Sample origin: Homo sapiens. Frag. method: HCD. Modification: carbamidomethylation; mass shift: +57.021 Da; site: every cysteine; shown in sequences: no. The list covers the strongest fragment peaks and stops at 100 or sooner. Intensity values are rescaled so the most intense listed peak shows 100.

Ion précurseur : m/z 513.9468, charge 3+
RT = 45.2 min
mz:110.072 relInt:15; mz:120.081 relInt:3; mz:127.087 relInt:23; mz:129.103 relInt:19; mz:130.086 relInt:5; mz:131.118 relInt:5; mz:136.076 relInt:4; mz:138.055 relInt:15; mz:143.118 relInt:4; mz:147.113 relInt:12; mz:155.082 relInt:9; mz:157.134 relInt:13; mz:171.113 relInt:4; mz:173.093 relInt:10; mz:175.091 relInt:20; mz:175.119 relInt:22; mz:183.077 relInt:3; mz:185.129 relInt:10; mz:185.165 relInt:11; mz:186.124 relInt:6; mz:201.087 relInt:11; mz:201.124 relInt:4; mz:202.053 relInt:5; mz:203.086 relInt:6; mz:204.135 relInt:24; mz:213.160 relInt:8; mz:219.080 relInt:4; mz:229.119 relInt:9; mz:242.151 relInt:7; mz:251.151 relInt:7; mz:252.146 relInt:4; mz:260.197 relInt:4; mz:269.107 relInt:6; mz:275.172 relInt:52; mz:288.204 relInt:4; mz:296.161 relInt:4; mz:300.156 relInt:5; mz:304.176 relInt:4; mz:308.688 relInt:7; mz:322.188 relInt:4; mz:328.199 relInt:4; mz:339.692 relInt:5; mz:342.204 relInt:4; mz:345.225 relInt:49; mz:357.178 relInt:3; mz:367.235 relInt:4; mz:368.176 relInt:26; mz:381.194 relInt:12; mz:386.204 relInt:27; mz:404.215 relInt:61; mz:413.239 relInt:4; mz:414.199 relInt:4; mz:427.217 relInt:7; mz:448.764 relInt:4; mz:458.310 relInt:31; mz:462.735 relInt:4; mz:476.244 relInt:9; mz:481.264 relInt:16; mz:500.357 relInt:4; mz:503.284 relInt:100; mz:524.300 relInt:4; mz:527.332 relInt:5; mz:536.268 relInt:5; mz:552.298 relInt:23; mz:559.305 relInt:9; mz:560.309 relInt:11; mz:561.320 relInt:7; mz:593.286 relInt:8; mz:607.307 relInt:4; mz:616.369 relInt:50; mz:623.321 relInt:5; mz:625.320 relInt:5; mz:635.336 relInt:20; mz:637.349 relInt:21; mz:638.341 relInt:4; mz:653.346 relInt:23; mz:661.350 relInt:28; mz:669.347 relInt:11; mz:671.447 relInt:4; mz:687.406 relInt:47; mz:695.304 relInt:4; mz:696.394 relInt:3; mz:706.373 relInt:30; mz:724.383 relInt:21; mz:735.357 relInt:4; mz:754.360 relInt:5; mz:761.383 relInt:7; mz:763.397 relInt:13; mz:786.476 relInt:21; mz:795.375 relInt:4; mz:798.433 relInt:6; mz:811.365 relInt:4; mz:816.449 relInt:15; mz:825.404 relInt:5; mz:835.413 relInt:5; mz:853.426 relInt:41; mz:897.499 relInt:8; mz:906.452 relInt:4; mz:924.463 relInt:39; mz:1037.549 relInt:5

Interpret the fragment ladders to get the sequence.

The precursor's neutral mass is 1538.819 Da, given m/z 513.9468 and charge 3+.

The y-ion series, read from the C-terminus, with a start of 19.018 (water plus a proton):
y1 147.113: +128.095 = K
y2 204.135: +57.022 = G
y3 275.172: +71.037 = A
y4 404.215: +129.043 = E
y5 503.284: +99.069 = V
y6 616.369: +113.085 = L/I
y7 687.406: +71.037 = A
y8 816.449: +129.043 = E
Remaining mass between the last y ion and MH+: 723.38 = a gap, left open

For the b series, read from the N-terminus and start from a proton (1.007):
b 368.176: +367.169 = a gap, left open
b 481.264: +113.088 = L/I
b 552.298: +71.034 = A
b 653.346: +101.048 = T
b 724.383: +71.037 = A
b 853.426: +129.043 = E
b 924.463: +71.037 = A
b 1037.549: +113.086 = L/I

Result: [367.169]LATAEALVEAGK, incomplete where a mass is shown. Read L as L or I.

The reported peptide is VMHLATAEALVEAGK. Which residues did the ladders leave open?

- VMH: calculated 367.168, observed 367.169
Total: 1538.813 Da calculated, 1538.819 Da from the precursor.

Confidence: 99%
Peaks accounted for: 147.113 is y1+, 204.135 is y2+, 275.172 is y3+, 404.215 is y4+, 503.284 is y5+, 252.146 is y5++, 616.369 is y6+, 308.688 is y6++, 687.406 is y7+, 816.449 is y8+, 368.176 is b3+, 481.264 is b4+, 552.298 is b5+, 653.346 is b6+, 724.383 is b7+, 853.426 is b8+, 427.217 is b8++, 924.463 is b9+, 462.735 is b9++, 1037.549 is b10+, 129.103 is y1-H2O+, 130.086 is y1-NH3+, 186.124 is y2-H2O+, 386.204 is y4-H2O+, 798.433 is y8-H2O+, 635.336 is b6-H2O+, 706.373 is b7-H2O+, 835.413 is b8-H2O+, 906.452 is b9-H2O+, 524.300 is a5+, 696.394 is a7+, 155.082 is internal-AT-H2O, 157.134 is internal-LA-CO, 173.093 is internal-AT, 183.077 is internal-AE-H2O, 185.129 is internal-LA, 185.165 is internal-LV-CO, 201.087 is internal-AE, 201.124 is internal-VE-CO, 213.160 is internal-LV, 229.119 is internal-VE, 251.151 is internal-HL, 269.107 is internal-MH, 300.156 is internal-VEA, 322.188 is internal-HLA, 342.204 is internal-LVE, 357.178 is internal-VEAG, 413.239 is internal-EALV, 110.072 is Imm-H